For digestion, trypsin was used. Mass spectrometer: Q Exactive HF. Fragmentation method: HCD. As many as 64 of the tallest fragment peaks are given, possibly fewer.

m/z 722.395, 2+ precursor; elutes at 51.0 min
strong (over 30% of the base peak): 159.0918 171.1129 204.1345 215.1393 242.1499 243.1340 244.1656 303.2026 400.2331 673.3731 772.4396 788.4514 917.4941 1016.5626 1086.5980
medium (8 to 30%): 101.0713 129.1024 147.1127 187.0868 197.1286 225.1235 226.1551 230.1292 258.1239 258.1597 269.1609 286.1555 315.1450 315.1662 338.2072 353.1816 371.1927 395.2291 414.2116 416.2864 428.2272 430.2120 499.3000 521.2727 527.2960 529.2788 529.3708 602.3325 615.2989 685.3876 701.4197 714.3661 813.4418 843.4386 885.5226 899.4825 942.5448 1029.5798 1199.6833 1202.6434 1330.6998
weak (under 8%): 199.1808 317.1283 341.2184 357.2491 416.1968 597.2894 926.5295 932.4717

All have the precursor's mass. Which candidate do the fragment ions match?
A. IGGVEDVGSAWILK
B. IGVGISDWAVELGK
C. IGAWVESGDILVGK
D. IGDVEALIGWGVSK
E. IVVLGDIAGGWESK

The answer is C, IGAWVESGDILVGK. b and y ions with a match: 3 for A, 4 for B, 15 for C, 3 for D and 2 for E.

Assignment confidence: 99%
Fragment matches:
147.1127 → y1
204.1345 → y2
303.2026 → y3
416.2864 → y4
529.3708 → y5
701.4197 → y7
788.4514 → y8
917.4941 → y9
1016.5626 → y10
1202.6434 → y11
1330.6998 → y13
171.1129 → b2
242.1499 → b3
428.2272 → b4
527.2960 → b5
129.1024 → y1-H2O
899.4825 → y9-H2O
400.2331 → a4
499.3000 → a5
230.1292 → internal-AW-CO
258.1239 → internal-AW
258.1597 → internal-WV-CO
286.1555 → internal-WV
315.1450 → internal-GAW
414.2116 → internal-GAWV
159.0918 → imm. W
Likely co-fragmented peptide: ELQFLQGAIEAPK, 2+, precursor 722.40. Ions: b2 243.1340, y2 244.1656, b3 371.1927, y7 685.3876, y8 813.4418, y9 926.5295